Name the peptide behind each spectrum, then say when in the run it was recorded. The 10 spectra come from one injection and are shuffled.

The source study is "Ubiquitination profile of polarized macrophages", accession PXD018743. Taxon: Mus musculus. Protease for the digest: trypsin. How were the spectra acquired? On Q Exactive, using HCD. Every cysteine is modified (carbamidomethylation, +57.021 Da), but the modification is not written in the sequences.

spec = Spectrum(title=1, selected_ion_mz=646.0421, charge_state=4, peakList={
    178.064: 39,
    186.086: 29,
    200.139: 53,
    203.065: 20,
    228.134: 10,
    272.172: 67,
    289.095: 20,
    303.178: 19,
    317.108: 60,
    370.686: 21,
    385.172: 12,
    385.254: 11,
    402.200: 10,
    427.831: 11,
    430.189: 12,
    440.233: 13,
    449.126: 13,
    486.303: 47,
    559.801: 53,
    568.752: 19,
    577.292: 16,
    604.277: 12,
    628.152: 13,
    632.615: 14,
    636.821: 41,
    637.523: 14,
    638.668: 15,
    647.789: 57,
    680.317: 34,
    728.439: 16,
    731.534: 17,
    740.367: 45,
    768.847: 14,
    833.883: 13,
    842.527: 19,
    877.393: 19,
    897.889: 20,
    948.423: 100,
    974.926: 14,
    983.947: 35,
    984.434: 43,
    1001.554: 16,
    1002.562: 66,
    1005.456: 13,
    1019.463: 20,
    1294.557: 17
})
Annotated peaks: {"203.07": "b2", "303.18": "y2", "317.11": "b3", "430.19": "b4", "440.23": "y3", "568.75": "y9(2+)", "577.29": "y4", "604.28": "y10(2+)", "632.62": "y15(3+)", "647.79": "y11(2+)", "768.85": "y12(2+)", "877.39": "y7", "897.89": "y14(2+)", "948.42": "y15(2+)", "974.93": "y16-H2O(2+)", "983.95": "y16(2+)", "1005.46": "y8", "1019.46": "y17(2+)", "1294.56": "y11"}
Call: SDNINAATEEK[GG]SAMQANDHHQR (prob. 0.99)
Elution time: 32.7 minutes

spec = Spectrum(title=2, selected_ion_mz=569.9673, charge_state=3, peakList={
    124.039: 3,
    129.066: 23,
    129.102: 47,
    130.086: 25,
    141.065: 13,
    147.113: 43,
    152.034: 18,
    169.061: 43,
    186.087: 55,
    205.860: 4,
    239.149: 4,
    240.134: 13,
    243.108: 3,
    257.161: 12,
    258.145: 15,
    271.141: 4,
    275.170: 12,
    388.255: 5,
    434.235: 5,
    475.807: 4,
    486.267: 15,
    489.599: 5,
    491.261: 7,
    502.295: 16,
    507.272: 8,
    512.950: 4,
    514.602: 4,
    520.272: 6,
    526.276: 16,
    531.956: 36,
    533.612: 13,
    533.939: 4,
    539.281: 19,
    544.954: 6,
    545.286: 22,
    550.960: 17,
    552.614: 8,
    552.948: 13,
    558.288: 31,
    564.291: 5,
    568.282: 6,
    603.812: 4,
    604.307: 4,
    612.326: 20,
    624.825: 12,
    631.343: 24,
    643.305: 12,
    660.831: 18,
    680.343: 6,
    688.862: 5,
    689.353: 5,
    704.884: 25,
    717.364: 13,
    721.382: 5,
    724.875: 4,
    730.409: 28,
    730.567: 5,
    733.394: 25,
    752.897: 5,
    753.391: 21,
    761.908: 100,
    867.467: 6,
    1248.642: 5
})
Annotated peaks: {"129.10": "y1-H2O", "130.09": "y1-NH3", "147.11": "y1", "169.06": "b2-NH3", "186.09": "b2", "243.11": "b3", "257.16": "y2-H2O", "258.15": "y2-NH3", "275.17": "y2", "388.26": "y3", "434.24": "y7(2+)", "491.26": "y8(2+)", "502.30": "y4", "539.28": "b8(2+)", "550.96": "y12(3+)", "564.29": "precursor-NH3(3+)", "612.33": "y9(2+)", "631.34": "y5", "660.83": "b10(2+)", "717.36": "b11(2+)", "724.88": "y10-NH3(2+)", "730.41": "y6", "733.39": "y10(2+)", "752.90": "y11-H2O(2+)", "753.39": "y11-NH3(2+)", "761.91": "y11(2+)", "867.47": "y7"}
Call: GQGK[GG]K[GG]NHVENLQK (prob. 0.90)
Elution time: 17.0 minutes

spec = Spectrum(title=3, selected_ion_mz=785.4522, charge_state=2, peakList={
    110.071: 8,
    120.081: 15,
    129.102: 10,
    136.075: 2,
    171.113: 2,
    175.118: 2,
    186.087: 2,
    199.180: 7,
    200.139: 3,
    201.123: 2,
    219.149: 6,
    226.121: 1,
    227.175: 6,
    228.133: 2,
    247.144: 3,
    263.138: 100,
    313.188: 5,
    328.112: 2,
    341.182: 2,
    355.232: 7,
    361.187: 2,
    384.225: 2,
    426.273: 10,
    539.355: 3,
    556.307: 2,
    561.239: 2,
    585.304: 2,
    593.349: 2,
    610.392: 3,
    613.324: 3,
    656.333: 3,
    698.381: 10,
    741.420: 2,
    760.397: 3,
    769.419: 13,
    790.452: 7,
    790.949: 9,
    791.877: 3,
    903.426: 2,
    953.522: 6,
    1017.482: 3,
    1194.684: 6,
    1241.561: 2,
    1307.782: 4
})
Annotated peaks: {"120.08": "immonium F", "199.18": "a2", "200.14": "int(NI-CO)", "227.18": "b2", "228.13": "int(NI)", "263.14": "y2", "313.19": "int(LQA)", "355.23": "b3", "384.23": "int(QAIA)", "426.27": "b4", "539.36": "b5", "610.39": "b6", "1194.68": "b10", "1307.78": "b11"}
Call: LLQAIAK[GG]DNIIPF (prob. 0.99)
Elution time: 76.9 minutes

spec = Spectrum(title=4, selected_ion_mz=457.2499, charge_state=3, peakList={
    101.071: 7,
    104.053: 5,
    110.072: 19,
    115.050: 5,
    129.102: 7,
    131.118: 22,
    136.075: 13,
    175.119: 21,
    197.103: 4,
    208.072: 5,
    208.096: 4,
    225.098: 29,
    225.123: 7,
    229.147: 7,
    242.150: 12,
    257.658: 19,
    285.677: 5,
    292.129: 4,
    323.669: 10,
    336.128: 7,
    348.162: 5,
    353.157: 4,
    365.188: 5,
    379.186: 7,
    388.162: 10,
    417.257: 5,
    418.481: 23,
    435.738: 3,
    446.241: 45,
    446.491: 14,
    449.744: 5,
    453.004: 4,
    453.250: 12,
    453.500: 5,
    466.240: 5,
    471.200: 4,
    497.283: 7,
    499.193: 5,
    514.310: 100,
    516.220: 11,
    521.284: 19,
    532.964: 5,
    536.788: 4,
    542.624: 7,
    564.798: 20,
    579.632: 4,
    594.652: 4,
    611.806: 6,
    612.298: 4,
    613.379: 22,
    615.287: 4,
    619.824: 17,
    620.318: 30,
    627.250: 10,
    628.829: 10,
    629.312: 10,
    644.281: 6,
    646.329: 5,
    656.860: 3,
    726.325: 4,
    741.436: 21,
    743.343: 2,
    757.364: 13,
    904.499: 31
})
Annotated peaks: {"101.07": "immonium Q", "110.07": "immonium H", "136.08": "immonium Y", "175.12": "y1", "197.10": "int(SH-CO)", "225.10": "int(SH)", "225.12": "b2-NH3", "242.15": "b2", "257.66": "y3(2+)", "292.13": "int(YQ)", "353.16": "int(QSH)", "379.19": "b6(2+)", "388.16": "int(SHY)", "417.26": "y2", "466.24": "b4", "497.28": "y3-NH3", "514.31": "y3", "516.22": "int(QSHY)", "521.28": "y7(2+)", "564.80": "y8(2+)", "613.38": "y4", "619.82": "y9-H2O(2+)", "620.32": "y9-NH3(2+)", "628.83": "y9(2+)", "741.44": "y5", "757.36": "b6", "904.50": "y6"}
Call: LQSHYQVPK[GG]R (prob. 0.99)
Elution time: 25.8 minutes

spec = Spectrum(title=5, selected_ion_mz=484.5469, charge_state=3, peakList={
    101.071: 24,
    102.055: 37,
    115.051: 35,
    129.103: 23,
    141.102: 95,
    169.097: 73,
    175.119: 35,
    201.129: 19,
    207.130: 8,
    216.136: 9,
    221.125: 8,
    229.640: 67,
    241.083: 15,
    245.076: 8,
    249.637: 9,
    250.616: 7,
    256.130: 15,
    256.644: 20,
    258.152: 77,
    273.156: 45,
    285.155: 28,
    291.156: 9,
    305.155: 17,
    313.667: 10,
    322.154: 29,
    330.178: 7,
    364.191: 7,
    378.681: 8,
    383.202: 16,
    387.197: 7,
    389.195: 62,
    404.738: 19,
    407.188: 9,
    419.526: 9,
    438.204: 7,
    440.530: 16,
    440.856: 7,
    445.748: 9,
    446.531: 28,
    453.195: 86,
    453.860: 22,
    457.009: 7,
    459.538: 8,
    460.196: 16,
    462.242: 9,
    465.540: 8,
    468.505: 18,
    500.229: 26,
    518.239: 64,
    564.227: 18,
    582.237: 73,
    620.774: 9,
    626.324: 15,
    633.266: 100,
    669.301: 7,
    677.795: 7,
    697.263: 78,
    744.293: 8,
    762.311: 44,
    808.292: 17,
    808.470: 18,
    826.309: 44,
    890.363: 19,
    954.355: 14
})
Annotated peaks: {"101.07": "immonium Q", "102.06": "immonium E", "141.10": "a2", "169.10": "b2", "175.12": "y1", "245.08": "int(ED)", "249.64": "b4(2+)", "256.13": "b3", "305.16": "b5-NH3(2+)", "313.67": "b5(2+)", "322.15": "y2", "330.18": "int(SK[GG])", "389.20": "y3-CH4SO", "453.20": "y3", "500.23": "b8(2+)", "518.24": "y4-CH4SO", "564.23": "y4-H2O", "582.24": "y4", "626.32": "b5", "633.27": "y9-H2O(2+)", "677.80": "y10(2+)", "697.26": "y5", "762.31": "y6-CH4SO", "808.29": "y6-H2O", "826.31": "y6", "890.36": "y7-CH4SO", "954.36": "y7"}
Call: PASK[GG]QEDEMM[Oxidation]R (prob. 0.95); else PASK[GG]QEDEM[Oxidation]MR (prob. 0.05)
The site of the modification is ambiguous.
Elution time: 20.1 minutes

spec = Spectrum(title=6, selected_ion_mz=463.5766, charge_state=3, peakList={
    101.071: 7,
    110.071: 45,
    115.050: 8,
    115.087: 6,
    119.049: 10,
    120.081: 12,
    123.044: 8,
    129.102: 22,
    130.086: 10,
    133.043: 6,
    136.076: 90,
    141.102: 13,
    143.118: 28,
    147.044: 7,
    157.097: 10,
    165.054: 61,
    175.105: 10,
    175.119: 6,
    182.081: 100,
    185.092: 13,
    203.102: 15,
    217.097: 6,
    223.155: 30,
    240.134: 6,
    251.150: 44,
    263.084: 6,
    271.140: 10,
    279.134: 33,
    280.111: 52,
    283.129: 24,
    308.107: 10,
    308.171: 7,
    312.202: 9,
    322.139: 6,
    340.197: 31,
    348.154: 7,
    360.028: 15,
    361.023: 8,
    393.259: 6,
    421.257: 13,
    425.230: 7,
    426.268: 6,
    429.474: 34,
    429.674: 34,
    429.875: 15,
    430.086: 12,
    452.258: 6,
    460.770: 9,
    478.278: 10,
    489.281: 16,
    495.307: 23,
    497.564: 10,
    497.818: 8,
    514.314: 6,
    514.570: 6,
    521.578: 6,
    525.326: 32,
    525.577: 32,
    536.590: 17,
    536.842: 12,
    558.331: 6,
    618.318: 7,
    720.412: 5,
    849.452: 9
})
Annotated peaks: {"110.07": "immonium H", "136.08": "immonium Y", "182.08": "y1", "223.16": "a2", "251.15": "b2", "283.13": "y2", "308.17": "b3", "393.26": "a4", "421.26": "b4", "425.23": "b7(2+)", "478.28": "b5", "720.41": "b6", "849.45": "b7"}
Call: HLGLGK[GG]EGVTTY (prob. 0.99)
Elution time: 44.5 minutes

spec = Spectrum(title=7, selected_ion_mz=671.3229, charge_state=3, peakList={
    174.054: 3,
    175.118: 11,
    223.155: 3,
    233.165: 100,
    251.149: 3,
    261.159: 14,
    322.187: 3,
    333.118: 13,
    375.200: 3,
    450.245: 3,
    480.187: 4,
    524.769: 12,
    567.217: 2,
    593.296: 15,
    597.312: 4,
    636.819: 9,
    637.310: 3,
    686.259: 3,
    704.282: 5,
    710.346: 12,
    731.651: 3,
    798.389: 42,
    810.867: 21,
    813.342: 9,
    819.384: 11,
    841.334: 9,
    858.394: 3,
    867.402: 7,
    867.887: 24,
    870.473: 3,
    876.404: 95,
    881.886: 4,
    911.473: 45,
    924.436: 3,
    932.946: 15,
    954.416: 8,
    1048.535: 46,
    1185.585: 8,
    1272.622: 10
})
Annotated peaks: {"175.12": "y1", "223.16": "int(HL-CO)", "233.17": "a2", "251.15": "int(HL)", "261.16": "b2", "322.19": "y2", "333.12": "int(NW[Dioxidation])", "375.20": "b3", "450.25": "y3", "480.19": "int(NW[Dioxidation]F)", "524.77": "y8(2+)", "567.22": "int(NW[Dioxidation]FS)", "593.30": "y9(2+)", "597.31": "y4", "636.82": "y10(2+)", "710.35": "y11(2+)", "798.39": "y6", "810.87": "y12-NH3(2+)", "819.38": "y12(2+)", "867.40": "y13-H2O(2+)", "867.89": "y13-NH3(2+)", "876.40": "y13(2+)", "911.47": "y7", "924.44": "y14-NH3(2+)", "932.95": "y14(2+)", "1048.54": "y8", "1185.59": "y9", "1272.62": "y10"}
Call: FINW[Dioxidation]FSHHLSNFQFR (prob. 0.90)
Elution time: 66.0 minutes

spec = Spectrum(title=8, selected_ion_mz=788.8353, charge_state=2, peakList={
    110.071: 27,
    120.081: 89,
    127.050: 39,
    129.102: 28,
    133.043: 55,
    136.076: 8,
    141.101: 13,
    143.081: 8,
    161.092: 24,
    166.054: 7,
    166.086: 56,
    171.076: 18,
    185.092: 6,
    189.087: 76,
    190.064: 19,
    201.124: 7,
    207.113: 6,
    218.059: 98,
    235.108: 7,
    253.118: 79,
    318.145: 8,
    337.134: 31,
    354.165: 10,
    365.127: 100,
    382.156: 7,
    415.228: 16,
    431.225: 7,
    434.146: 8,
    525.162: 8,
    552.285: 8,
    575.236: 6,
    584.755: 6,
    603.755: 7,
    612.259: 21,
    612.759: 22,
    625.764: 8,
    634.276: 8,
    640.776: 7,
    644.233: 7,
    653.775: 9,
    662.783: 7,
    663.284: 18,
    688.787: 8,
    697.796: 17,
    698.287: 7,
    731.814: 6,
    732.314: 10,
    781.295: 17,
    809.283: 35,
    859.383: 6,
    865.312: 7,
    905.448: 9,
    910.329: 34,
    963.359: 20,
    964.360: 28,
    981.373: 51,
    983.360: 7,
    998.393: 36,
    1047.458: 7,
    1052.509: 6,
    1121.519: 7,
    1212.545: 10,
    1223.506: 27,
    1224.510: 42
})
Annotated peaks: {"110.07": "immonium H", "120.08": "immonium F", "133.04": "a1", "161.09": "int(TS-CO)", "166.09": "y1", "171.08": "int(TS-H2O)", "189.09": "int(TS)", "190.06": "a2", "218.06": "b2", "235.11": "y2-H2O", "253.12": "y2", "337.13": "a3", "354.17": "y3", "365.13": "b3", "415.23": "int(TAK[GG])", "431.23": "int(K[GG]TS)", "525.16": "b4", "552.29": "int(HTAK[GG])", "612.26": "b9(2+)", "612.76": "b9(2+)+i", "653.78": "b10-H2O(2+)", "662.78": "b10(2+)", "809.28": "b6", "905.45": "y7", "910.33": "b7", "963.36": "b8-H2O", "981.37": "b8", "1052.51": "y8", "1212.55": "y9", "1223.51": "b9"}
Call: CGFCFHTAK[GG]TSF (prob. 0.99)
Elution time: 53.7 minutes

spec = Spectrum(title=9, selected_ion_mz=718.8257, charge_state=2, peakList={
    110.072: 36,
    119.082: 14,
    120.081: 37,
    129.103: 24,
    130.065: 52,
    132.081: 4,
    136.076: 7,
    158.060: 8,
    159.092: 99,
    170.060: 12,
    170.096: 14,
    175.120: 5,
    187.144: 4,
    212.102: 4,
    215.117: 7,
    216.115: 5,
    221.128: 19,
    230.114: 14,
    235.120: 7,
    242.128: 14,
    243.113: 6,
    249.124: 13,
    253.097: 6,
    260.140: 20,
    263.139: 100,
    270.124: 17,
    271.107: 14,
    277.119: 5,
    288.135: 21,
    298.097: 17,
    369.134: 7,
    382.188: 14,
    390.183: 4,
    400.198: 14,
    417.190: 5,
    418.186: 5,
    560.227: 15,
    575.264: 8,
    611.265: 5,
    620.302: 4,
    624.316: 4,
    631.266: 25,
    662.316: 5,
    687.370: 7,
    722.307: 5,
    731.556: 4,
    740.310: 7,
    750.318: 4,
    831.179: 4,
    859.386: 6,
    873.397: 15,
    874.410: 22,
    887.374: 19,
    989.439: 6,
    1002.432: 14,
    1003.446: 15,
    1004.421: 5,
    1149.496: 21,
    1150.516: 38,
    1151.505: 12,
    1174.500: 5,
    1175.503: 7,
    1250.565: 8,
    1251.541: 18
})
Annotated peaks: {"110.07": "immonium H", "120.08": "immonium F", "159.09": "immonium W", "221.13": "int(TF-CO)", "235.12": "int(HP)", "249.12": "int(TF)", "260.14": "a2", "263.14": "y2", "270.12": "b2-H2O", "277.12": "int(FE)", "288.14": "b2", "298.10": "int(CH)", "369.13": "int(ACH)", "382.19": "y3-H2O", "400.20": "y3", "417.19": "b3-H2O", "560.23": "y4", "575.26": "y8(2+)", "620.30": "int(TFEK[GG])", "631.27": "y5", "873.40": "y6", "1002.43": "y7", "1149.50": "y8", "1174.50": "b8", "1175.50": "b8+i", "1250.57": "y9"}
Call: WTFEK[GG]ACHPF (prob. 0.99)
Elution time: 56.2 minutes

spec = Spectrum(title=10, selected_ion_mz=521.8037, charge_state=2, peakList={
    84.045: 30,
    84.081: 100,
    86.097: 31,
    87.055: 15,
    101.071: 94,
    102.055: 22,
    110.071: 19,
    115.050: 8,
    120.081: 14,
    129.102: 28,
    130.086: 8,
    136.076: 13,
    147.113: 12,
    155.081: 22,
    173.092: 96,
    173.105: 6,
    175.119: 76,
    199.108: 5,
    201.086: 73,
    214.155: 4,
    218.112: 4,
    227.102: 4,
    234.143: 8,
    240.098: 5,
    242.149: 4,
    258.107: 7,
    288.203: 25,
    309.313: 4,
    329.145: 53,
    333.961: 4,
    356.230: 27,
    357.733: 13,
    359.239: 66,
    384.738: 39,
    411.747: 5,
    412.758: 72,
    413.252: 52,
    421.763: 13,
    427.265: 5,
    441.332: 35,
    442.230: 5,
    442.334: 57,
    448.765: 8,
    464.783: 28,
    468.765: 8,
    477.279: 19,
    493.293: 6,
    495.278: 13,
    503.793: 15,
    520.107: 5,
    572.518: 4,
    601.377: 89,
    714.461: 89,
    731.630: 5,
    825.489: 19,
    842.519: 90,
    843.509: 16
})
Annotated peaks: {"84.05": "immonium E-H2O", "86.10": "immonium L/I", "101.07": "immonium Q", "102.06": "immonium E", "173.09": "a2", "175.12": "y1", "201.09": "b2", "214.16": "int(QL-CO)", "240.10": "int(EQ-H2O)", "242.15": "int(QL)", "258.11": "int(EQ)", "288.20": "y2", "329.15": "b3", "356.23": "int(LK[GG])", "357.73": "y5(2+)", "359.24": "y3", "413.25": "y6-NH3(2+)", "421.76": "y6(2+)", "427.27": "int(LK[GG]A)", "442.23": "b4", "477.28": "y7-H2O(2+)", "601.38": "y4", "714.46": "y5", "825.49": "y6-NH3", "842.52": "y6"}
Call: AEQLK[GG]ALR (prob. 0.99)
Elution time: 30.3 minutes